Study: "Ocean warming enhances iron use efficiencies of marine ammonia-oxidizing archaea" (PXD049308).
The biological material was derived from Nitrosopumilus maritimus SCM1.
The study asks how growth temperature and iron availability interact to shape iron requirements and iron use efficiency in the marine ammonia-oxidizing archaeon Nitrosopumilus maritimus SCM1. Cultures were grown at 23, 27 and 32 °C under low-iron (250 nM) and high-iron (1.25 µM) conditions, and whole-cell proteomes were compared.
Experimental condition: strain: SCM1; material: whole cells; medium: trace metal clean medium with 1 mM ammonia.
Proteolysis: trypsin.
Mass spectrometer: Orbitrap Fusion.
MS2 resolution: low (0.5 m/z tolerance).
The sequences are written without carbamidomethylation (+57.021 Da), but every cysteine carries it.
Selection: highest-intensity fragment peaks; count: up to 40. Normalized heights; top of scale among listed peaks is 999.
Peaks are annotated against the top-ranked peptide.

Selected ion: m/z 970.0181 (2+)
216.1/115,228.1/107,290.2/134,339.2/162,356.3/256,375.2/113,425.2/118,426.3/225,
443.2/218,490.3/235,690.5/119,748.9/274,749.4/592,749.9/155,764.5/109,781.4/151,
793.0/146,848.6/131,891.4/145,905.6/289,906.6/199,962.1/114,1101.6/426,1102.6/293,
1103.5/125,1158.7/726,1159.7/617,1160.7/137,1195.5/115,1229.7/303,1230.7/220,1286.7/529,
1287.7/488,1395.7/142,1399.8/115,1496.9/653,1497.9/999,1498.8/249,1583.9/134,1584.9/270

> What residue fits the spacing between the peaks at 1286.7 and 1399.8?
The spacing of 113.1 matches leucine or isoleucine (L/I), whose residue mass is 113.1.

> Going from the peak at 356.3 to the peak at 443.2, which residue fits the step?
The spacing of 86.9 matches serine (S), whose residue mass is 87.0.

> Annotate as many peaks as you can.
228.1 [b(2)]; 290.2 [y(2)]; 339.2 [b(3)-NH3]; 356.3 [b(3)]; 425.2 [b(4)-H2O]; 426.3 [b(4)-NH3]; 443.2 [b(4)]; 490.3 [y(4)]; 690.5 [y(6)]; 748.9 [y(16)^2+]; 764.5 [b(8)-NH3]; 781.4 [b(8)]; 848.6 [y(8)]; 905.6 [y(9)]; 906.6 [y(9) isotope]; 1101.6 [y(11)]; 1102.6 [y(11) isotope]; 1158.7 [y(12)]; 1159.7 [y(12) isotope]; 1229.7 [y(13)]; 1230.7 [y(13) isotope]; 1286.7 [y(14)]; 1287.7 [y(14) isotope]; 1399.8 [y(15)]; 1496.9 [y(16)]; 1583.9 [y(17)]

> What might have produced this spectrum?
INQSPLGAGPVGGTSISIDR
Match probability: 0.99

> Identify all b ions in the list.
b2, b3, b4 and b8.